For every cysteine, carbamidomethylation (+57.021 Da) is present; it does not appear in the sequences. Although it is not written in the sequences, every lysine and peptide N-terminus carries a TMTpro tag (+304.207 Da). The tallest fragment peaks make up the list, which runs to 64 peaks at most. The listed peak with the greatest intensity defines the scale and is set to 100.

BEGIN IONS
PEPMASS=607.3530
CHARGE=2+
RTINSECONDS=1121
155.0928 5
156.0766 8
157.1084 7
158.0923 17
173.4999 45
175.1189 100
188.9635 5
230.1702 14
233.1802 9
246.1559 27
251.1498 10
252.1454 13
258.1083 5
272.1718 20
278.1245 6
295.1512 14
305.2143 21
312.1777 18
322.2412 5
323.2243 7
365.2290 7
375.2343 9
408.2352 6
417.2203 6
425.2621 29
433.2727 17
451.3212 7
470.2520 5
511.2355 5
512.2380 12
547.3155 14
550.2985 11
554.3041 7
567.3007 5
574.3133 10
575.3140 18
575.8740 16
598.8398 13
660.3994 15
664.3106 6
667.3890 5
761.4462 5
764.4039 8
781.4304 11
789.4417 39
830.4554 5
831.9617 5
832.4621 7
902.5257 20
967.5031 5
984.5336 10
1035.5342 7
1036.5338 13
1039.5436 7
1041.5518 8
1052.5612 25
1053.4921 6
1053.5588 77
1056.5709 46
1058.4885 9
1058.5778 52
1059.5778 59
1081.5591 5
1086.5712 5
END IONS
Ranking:
#1 QNLEIHR (very high)
Mods: only the fixed ones; Chemical formula: C46[13C]7H89N15[15N]2O15; Calculated mass: 1212.6900 Da; Precursor error: +1.2 ppm; Intensity explained: 36%; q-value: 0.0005; Neutral mass: 1212.691 Da; Residues whose order the peaks leave open: none
Fragment annotation: {"y1": 175.1189, "b4": 789.4417, "y3": 425.2621, "intact tag": 305.2143, "b5": 902.5257, "y2": 312.1777, "b1": 433.2727, "y1-NH3": 158.0923, "b3": 660.3994, "b2": 547.3155, "y2-NH3": 295.1512, "parent-NH3++": 598.8398, "y6": 781.4304, "y6-NH3": 764.4039, "y4": 554.3041, "y1-H2O": 157.1084, "y3-NH3": 408.2352, "y5": 667.3890, "a4": 761.4462}

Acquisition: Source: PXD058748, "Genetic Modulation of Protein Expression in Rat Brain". organism=Rattus norvegicus. Digestion: trypsin. Run on Orbitrap Fusion, fragmented with HCD.